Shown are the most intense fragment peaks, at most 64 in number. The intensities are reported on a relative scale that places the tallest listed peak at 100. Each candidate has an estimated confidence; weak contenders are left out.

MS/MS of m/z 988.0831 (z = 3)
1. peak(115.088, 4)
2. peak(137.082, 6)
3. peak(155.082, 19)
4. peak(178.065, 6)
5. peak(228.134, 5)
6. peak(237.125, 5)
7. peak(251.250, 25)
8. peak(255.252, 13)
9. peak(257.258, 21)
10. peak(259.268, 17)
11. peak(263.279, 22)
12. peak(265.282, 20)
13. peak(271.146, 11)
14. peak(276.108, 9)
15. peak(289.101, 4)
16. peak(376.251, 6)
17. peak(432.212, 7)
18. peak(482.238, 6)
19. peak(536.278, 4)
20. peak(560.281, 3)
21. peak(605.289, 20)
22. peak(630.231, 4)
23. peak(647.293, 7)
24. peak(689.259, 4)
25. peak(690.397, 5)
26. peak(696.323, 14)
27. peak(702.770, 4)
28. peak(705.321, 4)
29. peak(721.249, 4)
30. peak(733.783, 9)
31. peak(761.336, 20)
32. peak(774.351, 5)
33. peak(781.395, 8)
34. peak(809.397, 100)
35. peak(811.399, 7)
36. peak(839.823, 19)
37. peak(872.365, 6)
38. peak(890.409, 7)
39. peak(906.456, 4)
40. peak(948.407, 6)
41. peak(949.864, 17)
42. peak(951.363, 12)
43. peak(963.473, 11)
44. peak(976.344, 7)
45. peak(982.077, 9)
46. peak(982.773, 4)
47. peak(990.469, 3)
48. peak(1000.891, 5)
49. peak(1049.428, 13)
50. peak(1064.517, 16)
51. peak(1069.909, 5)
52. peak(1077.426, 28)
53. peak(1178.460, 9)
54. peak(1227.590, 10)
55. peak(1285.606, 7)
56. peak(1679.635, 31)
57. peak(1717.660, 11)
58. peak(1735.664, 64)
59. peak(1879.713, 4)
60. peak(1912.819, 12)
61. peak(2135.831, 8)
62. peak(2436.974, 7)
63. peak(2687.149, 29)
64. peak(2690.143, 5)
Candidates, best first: {"[+304.2071]-AC[+57.0215]C[+57.0215]LPGTYGPDC[+57.0215]QEC[+57.0215]QGGSQRPC[+57.0215]": "99%"}
Molecular formula: C111[13C]7H185N35[15N]2O42S5
Precursor error: +0.6 ppm
Intensity explained: 55%
Backbone bonds with an ion: 15 of 22
Measured neutral mass: 2961.227 Da
Specificity: one end was not made by the enzyme
Assigned peaks:
155.082,int(PG)
376.251,b1
536.278,b2
647.293,y5
696.323,b3
733.783,y12++
761.336,y7
809.397,b4
839.823,y14++
872.365,y8-NH3
906.456,b5
949.864,y16++
963.473,b6
982.077,parent-H2O+++
1049.428,y9
1064.517,b7
1077.426,y19++
1178.460,y10
1227.590,b8
1717.660,y15-H2O
1735.664,y15
2135.831,y19-H2O
2687.149,b21

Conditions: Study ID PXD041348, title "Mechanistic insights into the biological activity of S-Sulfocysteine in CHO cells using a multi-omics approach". The sample was sourced from Cricetulus griseus. Experimental condition: run type: fraction series; strain: CHO-K1 GS; material: cells; extract: tryptic peptides, high pH reversed-phase fraction; fraction: fraction 2. Peptides were generated by digestion with trypsin. Measurements were performed with timsTOF Pro as the instrument.